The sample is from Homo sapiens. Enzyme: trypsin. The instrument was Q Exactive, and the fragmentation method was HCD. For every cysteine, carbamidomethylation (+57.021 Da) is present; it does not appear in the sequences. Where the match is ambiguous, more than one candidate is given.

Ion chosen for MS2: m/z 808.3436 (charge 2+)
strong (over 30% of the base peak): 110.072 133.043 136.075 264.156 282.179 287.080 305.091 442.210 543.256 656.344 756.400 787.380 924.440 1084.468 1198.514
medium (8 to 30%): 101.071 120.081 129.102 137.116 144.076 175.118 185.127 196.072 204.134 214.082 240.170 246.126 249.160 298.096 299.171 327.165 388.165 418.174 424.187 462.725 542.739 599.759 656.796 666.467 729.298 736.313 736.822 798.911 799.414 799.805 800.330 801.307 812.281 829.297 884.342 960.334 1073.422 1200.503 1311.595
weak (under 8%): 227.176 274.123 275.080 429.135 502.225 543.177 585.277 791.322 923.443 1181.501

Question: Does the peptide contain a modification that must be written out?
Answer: Yes, it has a heavy SILAC label on R13.

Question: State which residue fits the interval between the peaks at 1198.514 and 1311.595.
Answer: Spacing 113.081 -> leucine or isoleucine (L/I), residue mass 113.084.

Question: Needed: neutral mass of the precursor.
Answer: M = (m/z − 1.00728) × 2 = 1614.673 Da.

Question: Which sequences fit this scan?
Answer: GSCLNCHMLTCPR(+10.01), probability 99%

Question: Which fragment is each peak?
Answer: 133.043 -> Imm-C(cam) | 787.380 -> y(6) | 287.080 -> b(3)-18 | 924.440 -> y(7) | 656.344 -> y(5) | 1198.514 -> y(9) | 543.256 -> y(4) | 1084.468 -> y(8) | 305.091 -> b(3) | 442.210 -> y(3) | 282.179 -> y(2) | 110.072 -> Imm-H | 185.127 -> y(1) | 462.725 -> y(7)(2+) | 246.126 -> int CL-28 | 1311.595 -> y(10) | 542.739 -> y(8)(2+) | 829.297 -> b(7) | 599.759 -> y(9)(2+) | 418.174 -> b(4) | 298.096 -> int CH | 736.313 -> y(11)(2+) | 812.281 -> b(7)-17 | 388.165 -> int CLN | 801.307 -> a(7) | 1073.422 -> b(9) | 274.123 -> int CL | 429.135 -> int CHM | 275.080 -> int NC | 543.177 -> int NCHM

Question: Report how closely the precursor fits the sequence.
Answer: The calculated m/z comes out at 808.3454, for an error of -2.2 ppm.

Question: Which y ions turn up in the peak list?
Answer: y1, y2, y3, y4, y5, y6, y7, y8, y9, y10 and y11.

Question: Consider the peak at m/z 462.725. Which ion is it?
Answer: m/z 462.725 is labelled y(7)(2+), which refers to the last 7 residues (HMLTCPR), charge 2+.

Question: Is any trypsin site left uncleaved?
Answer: It has none.